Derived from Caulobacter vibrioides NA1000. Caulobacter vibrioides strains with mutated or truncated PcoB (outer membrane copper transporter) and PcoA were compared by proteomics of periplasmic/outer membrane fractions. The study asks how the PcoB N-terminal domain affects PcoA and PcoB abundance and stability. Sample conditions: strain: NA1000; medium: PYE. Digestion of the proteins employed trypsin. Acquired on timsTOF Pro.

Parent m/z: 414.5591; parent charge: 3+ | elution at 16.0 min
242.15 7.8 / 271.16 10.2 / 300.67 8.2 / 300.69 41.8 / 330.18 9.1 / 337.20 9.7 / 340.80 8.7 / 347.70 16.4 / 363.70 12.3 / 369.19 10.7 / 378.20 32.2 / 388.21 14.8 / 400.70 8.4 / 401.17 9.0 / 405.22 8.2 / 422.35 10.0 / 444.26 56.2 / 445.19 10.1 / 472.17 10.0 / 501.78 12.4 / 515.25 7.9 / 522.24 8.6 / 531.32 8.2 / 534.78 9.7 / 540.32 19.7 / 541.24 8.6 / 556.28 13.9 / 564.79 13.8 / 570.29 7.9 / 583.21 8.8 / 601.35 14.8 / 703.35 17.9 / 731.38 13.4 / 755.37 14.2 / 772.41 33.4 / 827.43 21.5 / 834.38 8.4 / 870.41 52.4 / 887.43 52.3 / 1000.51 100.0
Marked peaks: 242.15 (b2), 300.69 (y5++), 330.18 (y3-NH3), 369.19 (internal DRP), 444.26 (y4), 556.28 (y10-NH3++), 564.79 (y10++), 772.41 (y7), 870.41 (y8-NH3), 887.43 (y8), 1000.51 (y9)
Possible sequences:
1. LQLN[+0.9840]GDRPTAR (confidence 99%)
Modifications: deamidation on N4; Molecular formula: C51H88N18O18; Theoretical neutral mass: 1240.6524 Da; Precursor mass error: +2.5 ppm; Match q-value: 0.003; Source protein: TonB-dependent receptor (CCNA_00138, A0A0H3C625)